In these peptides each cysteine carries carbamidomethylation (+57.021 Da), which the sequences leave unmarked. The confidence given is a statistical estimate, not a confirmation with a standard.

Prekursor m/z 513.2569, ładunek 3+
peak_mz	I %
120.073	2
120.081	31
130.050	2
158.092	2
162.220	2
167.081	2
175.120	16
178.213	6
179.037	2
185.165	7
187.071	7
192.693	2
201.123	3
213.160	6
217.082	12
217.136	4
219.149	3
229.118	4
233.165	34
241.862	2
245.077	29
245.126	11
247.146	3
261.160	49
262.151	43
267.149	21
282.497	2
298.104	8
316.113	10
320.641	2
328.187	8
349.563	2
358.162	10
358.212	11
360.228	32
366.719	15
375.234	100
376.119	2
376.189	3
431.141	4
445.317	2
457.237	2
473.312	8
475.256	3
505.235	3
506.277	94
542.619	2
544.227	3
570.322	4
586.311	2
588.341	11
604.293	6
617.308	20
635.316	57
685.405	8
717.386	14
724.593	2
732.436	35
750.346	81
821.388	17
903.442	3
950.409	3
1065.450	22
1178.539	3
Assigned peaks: y1 +R = 175.120, y2 +S = 262.151, y3 +L = 375.234, y4 +M = 506.277, y5 +E = 635.316, y6 +D = 750.346, y7 +A = 821.388, y9 +DE = 1065.450, y10 +L = 1178.539, b2 +LF = 261.160, b3 +V = 360.228, b4 +L = 473.312, b5 +D = 588.341, b6 +E = 717.386, b8 +AD = 903.442, y1-NH3 = 158.092, y2-NH3 = 245.126, y3-NH3 = 358.212, y5-H2O = 617.308, b5-H2O = 570.322, a2 = 233.165, a4 = 445.317, int VL-CO = 185.165, int AD = 187.071, int LS = 201.123, int VL = 213.160, int DE-CO = 217.082, int FV-CO = 219.149, int LD = 229.118, int DE = 245.077, int FV = 247.146, int DEA-H2O = 298.104, int DEA = 316.113, int VLD = 328.187, int LDE = 358.162, int DEM = 376.119, int DEAD = 431.141, int FVLD = 475.256, F immonium = 120.081
Suggested sequence: LFVLDEADEMLSR, 99%
Calculated monoisotopic mass: 1536.7494 Da
Mass error: -0.3 ppm
Explained intensity: 85%
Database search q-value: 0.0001
Observed mass: 1536.749 Da

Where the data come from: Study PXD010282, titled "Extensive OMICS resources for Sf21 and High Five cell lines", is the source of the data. The study's record names Spodoptera frugiperda and Trichoplusia ni. Proteins were subjected to digestion with trypsin. Fragment m/z values are singly charged equivalents where a charge could be assigned, and as recorded otherwise.